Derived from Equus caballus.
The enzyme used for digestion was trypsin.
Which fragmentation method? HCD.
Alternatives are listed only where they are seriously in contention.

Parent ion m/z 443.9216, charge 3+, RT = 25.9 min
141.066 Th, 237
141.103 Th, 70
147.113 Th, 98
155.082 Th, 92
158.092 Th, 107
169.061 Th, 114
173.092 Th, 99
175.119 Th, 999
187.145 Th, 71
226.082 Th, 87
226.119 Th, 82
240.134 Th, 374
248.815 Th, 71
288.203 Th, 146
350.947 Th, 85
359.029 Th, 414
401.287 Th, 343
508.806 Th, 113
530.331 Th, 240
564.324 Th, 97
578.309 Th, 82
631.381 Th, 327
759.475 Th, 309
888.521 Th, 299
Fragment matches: 175.12 (y1+ +R) | 288.20 (y2+ +L) | 401.29 (y3+ +L) | 530.33 (y4+ +E) | 631.38 (y5+ +T) | 759.48 (y6+ +K) | 888.52 (y7+ +E) | 508.81 (y8++ +K) | 564.32 (y9-NH3++) | 169.06 (b2-NH3+) | 158.09 (a2+)
Suggested sequence: ANQKEKTELLR (prob. 0.99)
PTMs: none | Chemical formula: C56H100N18O19 | Intensity explained: 62% | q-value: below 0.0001 | Source protein: Periplakin (PPL, F7DK11) | Measured neutral mass: 1328.743 Da